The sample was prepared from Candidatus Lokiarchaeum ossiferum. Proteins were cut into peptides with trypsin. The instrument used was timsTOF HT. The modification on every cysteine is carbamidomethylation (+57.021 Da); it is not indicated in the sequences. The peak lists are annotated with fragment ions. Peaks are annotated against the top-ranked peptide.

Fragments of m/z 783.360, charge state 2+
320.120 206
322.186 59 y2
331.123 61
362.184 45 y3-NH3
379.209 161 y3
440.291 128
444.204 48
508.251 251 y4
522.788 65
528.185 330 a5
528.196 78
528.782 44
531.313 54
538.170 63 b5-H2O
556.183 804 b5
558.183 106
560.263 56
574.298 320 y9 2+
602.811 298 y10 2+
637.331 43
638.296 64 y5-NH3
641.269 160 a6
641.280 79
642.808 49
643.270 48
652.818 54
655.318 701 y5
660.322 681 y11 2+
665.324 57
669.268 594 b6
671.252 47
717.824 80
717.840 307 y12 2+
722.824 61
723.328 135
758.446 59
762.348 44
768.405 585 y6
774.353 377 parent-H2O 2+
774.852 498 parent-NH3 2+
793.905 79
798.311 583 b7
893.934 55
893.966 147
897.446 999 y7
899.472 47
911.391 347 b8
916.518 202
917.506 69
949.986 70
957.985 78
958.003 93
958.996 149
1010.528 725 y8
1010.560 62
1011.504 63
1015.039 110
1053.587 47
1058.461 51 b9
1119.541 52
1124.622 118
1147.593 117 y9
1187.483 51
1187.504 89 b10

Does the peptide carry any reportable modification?
Negative.

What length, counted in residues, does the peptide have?
Residues: 13.

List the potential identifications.
MDDGHLEIFEGFR
Reliability: secure
Not ruled out: nothing close

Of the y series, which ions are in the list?
y2, y3, y4, y5, y6, y7, y8, y9, y10, y11 and y12.